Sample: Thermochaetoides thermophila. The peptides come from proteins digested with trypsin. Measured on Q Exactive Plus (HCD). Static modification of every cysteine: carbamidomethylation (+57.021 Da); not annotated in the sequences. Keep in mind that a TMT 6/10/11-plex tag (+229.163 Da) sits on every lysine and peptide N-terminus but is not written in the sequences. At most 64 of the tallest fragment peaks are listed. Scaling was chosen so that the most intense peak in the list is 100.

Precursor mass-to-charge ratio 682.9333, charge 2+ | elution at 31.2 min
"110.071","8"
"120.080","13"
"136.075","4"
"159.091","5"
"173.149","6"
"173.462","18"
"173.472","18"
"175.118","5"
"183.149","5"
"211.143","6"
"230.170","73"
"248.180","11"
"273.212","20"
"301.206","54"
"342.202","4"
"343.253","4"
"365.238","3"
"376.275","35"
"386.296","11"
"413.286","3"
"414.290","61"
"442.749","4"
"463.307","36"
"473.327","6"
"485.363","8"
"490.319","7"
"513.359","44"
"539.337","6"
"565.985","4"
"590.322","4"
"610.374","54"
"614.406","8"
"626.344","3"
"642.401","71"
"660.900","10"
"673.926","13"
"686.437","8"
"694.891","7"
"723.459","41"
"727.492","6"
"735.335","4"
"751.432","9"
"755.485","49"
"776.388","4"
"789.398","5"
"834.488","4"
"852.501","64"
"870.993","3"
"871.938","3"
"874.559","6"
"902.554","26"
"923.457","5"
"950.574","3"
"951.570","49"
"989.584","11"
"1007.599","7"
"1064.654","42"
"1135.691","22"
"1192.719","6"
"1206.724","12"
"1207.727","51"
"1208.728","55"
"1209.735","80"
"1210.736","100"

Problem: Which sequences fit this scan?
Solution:
1) ALVEIFSK (near certain)

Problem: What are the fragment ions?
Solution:
tag ion: 230.170
b4: 642.401
y5: 852.501
b2: 414.290
b1: 301.206
y3: 610.374
b5: 755.485
y6: 951.570
b3: 513.359
y7: 1064.654
y4: 723.459
y2: 463.307
y1: 376.275
b6: 902.554
a1: 273.212
precursor-H2O 2+: 673.926
imm(F): 120.080
a2: 386.296
b7: 989.584
a4: 614.406
a3: 485.363
a5: 727.492
a6: 874.559
internal LVE: 342.202
y5-H2O: 834.488

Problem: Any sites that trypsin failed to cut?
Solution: None were missed.

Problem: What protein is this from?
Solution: Signal recognition particle subunit SRP68 (CTHT_0033730, G0S5V2, Chaetomium thermophilum), residues 516 to 523.

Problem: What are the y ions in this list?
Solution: y1, y2, y3, y4, y5, y6 and y7.